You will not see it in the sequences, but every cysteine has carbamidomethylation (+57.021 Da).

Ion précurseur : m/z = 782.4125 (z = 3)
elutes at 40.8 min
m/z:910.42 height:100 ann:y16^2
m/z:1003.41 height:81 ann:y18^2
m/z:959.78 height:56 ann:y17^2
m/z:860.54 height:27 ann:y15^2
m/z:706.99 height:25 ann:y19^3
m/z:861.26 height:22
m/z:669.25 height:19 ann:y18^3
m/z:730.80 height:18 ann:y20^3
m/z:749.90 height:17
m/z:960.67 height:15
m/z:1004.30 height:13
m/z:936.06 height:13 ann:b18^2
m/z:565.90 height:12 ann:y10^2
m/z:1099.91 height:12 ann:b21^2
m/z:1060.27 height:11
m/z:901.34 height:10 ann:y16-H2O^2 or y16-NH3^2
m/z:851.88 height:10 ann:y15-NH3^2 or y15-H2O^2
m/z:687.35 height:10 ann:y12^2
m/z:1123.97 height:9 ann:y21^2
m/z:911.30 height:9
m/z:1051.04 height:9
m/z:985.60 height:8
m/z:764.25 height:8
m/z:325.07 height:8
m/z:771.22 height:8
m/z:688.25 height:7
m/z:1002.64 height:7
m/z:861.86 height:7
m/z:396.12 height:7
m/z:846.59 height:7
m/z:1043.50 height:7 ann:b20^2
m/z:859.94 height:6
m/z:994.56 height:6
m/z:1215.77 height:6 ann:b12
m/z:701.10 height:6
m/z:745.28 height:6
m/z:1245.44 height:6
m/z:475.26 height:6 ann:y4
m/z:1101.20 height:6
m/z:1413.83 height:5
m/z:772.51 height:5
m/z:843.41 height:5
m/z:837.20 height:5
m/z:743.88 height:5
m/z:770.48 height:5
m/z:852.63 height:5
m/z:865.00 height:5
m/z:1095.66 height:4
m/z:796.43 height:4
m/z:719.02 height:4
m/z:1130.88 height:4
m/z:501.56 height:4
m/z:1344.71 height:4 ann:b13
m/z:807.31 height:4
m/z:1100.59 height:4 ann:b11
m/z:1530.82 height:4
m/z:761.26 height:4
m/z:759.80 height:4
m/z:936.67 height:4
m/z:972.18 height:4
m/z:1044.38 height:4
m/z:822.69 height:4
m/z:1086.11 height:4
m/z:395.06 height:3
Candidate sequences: {"VGALSVVCADKDEAARVESQLK": "confident"}
Modified residues: only the fixed ones | Chemical formula: C98H169N29O35S | Calculated mass: 2344.2057 Da | Precursor mass error: +4.3 ppm | Matched intensity: 59% | Cleavages seen: 14 of 21 | Observed mass: 2344.216 Da | Residues the ladder does not order: C8-D10, A14-E18, S19-Q20

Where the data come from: Cells harvested by centrifugation; 100 µg total protein digested per sample; peptides separated into eight fractions, each analysed by LC-MS/MS on LTQ Orbitrap Elite. Experimental condition: organism: Thraustochytrium sp; strain: ATCC 26185; material: cells; treatment: NaCl 0 g/L. Enzyme: trypsin. Peptide fragmentation: CID. Fragment tolerance: 0.5 m/z.